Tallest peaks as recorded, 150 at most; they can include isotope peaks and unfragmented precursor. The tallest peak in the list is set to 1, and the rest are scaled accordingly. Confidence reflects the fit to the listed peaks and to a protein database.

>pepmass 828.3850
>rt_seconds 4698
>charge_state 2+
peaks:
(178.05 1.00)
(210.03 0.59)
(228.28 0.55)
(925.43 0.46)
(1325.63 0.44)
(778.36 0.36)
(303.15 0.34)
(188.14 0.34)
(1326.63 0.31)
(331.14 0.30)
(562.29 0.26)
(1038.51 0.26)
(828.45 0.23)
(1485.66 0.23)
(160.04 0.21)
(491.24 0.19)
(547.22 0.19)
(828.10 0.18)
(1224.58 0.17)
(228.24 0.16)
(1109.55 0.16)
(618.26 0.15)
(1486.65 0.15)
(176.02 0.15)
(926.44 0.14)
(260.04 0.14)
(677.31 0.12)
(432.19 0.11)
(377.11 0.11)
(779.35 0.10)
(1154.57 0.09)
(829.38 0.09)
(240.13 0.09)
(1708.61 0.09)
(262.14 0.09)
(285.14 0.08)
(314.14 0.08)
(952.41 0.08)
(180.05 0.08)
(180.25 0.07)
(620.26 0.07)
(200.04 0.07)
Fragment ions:
262.14 y2 +DK
491.24 y4 +TQ
562.29 y5 +A
677.31 y6 +D
778.36 y7 +T
925.43 y8 +F
1038.51 y9 +L
1109.55 y10 +A
1224.58 y11 +D
1325.63 y12 +T
1485.66 y13 +C[Carbamidomethyl]
331.14 b2 +[Carbamidomethyl]-IC[Carbamidomethyl]
432.19 b3 +T
547.22 b4 +D
618.26 b5 +A
303.15 a2
377.11 C[Carbamidomethyl]TD internal
926.44 y8 M+1
1326.63 y12 M+1
Possible identities:
* [Carbamidomethyl]-IC[Carbamidomethyl]TDALFTDATQDK [0.85]
* none of these [0.15]
PTMs: carbamidomethylation on the N-terminus and carbamidomethylation on C2
Chemical formula: C69H110N18O27S
Theoretical neutral mass: 1654.7509 Da
Precursor error: +2.8 ppm
Explained intensity: 48%
Bond coverage: 11 of 13
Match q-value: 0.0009
Neutral mass: 1654.755 Da
Stretches of unproven order: T11-Q12, D13-K14

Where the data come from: The sample was taken from Temnothorax nylanderi. The study asks how the cestode Anomotaenia brevis changes its ant intermediate host Temnothorax nylanderi, which lives longer and changes behaviour and colour when infected. Haemolymph proteomes of infected ants and uninfected ants were compared to find parasite-secreted proteins and shifts in host proteins. Peptides were generated by digestion with trypsin. The spectra come from Q Exactive HF, and fragmentation was by HCD.